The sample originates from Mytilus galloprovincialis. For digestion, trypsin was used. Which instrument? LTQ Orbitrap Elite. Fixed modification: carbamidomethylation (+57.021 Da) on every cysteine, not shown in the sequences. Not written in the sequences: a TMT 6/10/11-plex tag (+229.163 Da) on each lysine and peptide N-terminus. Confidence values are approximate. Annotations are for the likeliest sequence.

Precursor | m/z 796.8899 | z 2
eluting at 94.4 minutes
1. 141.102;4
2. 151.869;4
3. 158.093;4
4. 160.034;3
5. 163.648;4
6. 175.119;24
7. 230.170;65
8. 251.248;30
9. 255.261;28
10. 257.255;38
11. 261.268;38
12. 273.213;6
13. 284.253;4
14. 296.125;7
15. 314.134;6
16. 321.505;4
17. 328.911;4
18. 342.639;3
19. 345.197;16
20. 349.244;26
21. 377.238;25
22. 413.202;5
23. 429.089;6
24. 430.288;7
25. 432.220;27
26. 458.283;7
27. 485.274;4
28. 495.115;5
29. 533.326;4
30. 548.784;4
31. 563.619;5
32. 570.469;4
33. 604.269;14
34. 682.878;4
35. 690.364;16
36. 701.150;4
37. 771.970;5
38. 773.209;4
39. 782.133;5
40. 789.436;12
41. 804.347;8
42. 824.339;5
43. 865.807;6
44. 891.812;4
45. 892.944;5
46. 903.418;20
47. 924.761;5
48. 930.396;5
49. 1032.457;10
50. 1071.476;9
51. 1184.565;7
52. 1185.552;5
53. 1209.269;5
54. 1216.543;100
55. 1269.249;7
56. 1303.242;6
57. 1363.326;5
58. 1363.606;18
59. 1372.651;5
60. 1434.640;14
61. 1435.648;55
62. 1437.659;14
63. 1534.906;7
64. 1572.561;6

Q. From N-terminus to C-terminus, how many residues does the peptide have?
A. Number of residues: 12.

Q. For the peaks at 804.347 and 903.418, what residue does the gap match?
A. The spacing comes out at 99.071. That corresponds to valine (V), residue mass 99.068.

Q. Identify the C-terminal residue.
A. That is arginine (R).

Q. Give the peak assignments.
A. 175.119 y1 +R; 432.220 y3 +QE; 604.269 y5 +GD; 804.347 y7 +AE; 903.418 y8 +V; 1032.457 y9 +E; 1216.543 y11 +PS; 377.238 b1 +F; 690.364 b4 +PSE; 789.436 b5 +V; 158.093 y1-NH3; 349.244 a1; 533.326 a3; 296.125 int(PSE-H2O); 314.134 int(PSE); 413.202 int(PSEV); 230.170 cleaved tag

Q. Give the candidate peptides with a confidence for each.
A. FPSEVAEGDQER
Chance of being right: 0.99

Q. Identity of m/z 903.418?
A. m/z 903.418, ion y8, the last 8 residues (VAEGDQER), charge 1+.

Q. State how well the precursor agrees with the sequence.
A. By calculation the m/z is 796.8913, which means an error of -1.8 ppm.

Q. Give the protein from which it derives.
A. Pericentriolar material 1 protein (MGAL_10B075933, A0A8B6DK06), residues 776 to 787.

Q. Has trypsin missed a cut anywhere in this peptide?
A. None present.